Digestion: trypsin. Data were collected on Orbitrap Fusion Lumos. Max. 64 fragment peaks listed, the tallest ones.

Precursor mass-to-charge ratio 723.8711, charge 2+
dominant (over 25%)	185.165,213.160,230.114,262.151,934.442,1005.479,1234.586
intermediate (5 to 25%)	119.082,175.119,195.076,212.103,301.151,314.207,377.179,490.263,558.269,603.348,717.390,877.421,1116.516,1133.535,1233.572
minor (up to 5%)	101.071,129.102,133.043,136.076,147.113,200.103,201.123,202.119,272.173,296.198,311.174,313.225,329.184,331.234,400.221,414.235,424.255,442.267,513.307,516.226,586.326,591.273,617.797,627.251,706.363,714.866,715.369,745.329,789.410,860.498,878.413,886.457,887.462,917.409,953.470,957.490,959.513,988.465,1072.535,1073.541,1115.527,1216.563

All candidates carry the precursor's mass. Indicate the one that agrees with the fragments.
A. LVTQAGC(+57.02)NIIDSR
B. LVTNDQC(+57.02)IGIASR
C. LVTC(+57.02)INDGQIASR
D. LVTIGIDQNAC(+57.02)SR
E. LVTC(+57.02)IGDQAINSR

LVTQAGC(+57.02)NIIDSR (A). Matched ions (b and y): 17 for A, 7 for B, 7 for C, 7 for D and 7 for E.

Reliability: near certain
Assignments: y(1) = 175.119; y(2) = 262.151; y(3) = 377.179; y(4) = 490.263; y(5) = 603.348; y(6) = 717.390; y(7) = 877.421; y(8) = 934.442; y(9) = 1005.479; y(10) = 1133.535; y(11) = 1234.586; y(11)²⁺ = 617.797; b(2) = 213.160; b(3) = 314.207; b(4) = 442.267; b(5) = 513.307; b(9) = 957.490; y(5)-NH3 = 586.326; y(8)-NH3 = 917.409; y(10)-H2O = 1115.527; y(10)-NH3 = 1116.516; y(10)-H2O²⁺ = 558.269; b(3)-H2O = 296.198; b(4)-H2O = 424.255; a(2) = 185.165; prec-H2O²⁺ = 714.866; QA internal = 200.103; VT internal = 201.123; TQ-CO internal = 202.119; TQ-H2O internal = 212.103; TQ internal = 230.114; TQA internal = 301.151; VTQ-H2O internal = 311.174; VTQ internal = 329.184; VTQA internal = 400.221; Imm-Q = 101.071; Imm-C(cam) = 133.043; prec-H2O²⁺ iso1 = 715.369